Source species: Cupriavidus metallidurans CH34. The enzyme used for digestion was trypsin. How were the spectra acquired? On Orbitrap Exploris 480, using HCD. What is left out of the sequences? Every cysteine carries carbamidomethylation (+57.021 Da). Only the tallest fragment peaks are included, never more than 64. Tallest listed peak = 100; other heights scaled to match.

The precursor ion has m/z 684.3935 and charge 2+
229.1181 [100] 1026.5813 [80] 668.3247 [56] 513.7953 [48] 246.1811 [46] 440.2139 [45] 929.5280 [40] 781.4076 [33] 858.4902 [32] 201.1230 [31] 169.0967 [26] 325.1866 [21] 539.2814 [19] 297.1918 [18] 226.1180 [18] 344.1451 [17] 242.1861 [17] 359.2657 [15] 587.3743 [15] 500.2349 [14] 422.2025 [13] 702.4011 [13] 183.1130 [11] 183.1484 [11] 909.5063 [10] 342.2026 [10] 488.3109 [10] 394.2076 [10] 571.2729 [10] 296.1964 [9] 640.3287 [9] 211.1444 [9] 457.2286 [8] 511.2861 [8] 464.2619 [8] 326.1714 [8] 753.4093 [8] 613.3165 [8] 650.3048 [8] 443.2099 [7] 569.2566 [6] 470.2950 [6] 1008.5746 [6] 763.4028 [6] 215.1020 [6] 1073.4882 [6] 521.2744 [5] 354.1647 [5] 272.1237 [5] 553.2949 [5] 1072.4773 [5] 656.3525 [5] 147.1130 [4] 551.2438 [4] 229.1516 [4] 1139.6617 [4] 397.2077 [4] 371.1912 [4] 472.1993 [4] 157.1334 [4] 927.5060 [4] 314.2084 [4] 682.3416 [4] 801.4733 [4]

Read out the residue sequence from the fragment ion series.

Precursor m/z 684.3935, charge 2+, neutral mass 1366.772 Da.

y ladder, read from the C-terminal end, beginning with water plus a proton (19.018):
y2 246.1811: +227.1633 = tentatively K + V, order unknown
y3 359.2657: +113.0846 = L/I
y4 488.3109: +129.0452 = E
y5 587.3743: +99.0634 = V
y6 702.4011: +115.0268 = D
y7 801.4733: +99.0722 = V
y8 858.4902: +57.0169 = G
y9 929.5280: +71.0378 = A
y10 1026.5813: +97.0533 = P
y11 1139.6617: +113.0804 = L/I
End of the y ladder to MH+: 228.12 = tentatively D + L/I, or E + V, order unknown

b ions, from the N-terminus, starting at a proton (1.007):
b2 229.1181: +228.1108 = tentatively D + L/I, or E + V, or M + P, order unknown
b3 342.2026: +113.0845 = L/I
b? 781.4076: +439.2050 = an unread stretch

The steps fix [228.1108]LPAGVDVEL[227.1633], where a mass stands for residues that they leave open. Read L as L or I.

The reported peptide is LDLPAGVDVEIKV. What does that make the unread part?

LD accounts for the 228.1108 gap (calc. 228.111).
KV accounts for the 227.1633 gap (calc. 227.163).
Calculated mass 1366.771 Da; observed 1366.772 Da.

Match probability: 0.99
Peak assignments:
* 246.1811 = y2
* 359.2657 = y3
* 488.3109 = y4
* 587.3743 = y5
* 702.4011 = y6
* 801.4733 = y7
* 858.4902 = y8
* 929.5280 = y9
* 1026.5813 = y10
* 513.7953 = y10²⁺
* 1139.6617 = y11
* 229.1181 = b2
* 342.2026 = b3
* 781.4076 = b8
* 229.1516 = y2-NH3
* 470.2950 = y4-H2O
* 1008.5746 = y10-H2O
* 763.4028 = b8-H2O
* 201.1230 = a2
* 314.2084 = a3
* 753.4093 = a8
* 169.0967 = internal PA
* 183.1484 = internal LP-CO
* 211.1444 = internal LP
* 215.1020 = internal VD
* 226.1180 = internal PAG
* 242.1861 = internal IK
* 272.1237 = internal GVD
* 325.1866 = internal PAGV
* 326.1714 = internal DLP
* 344.1451 = internal DVE
* 371.1912 = internal GVDV
* 397.2077 = internal DLPA
* 440.2139 = internal PAGVD
* 443.2099 = internal VDVE
* 457.2286 = internal DVEI
* 539.2814 = internal PAGVDV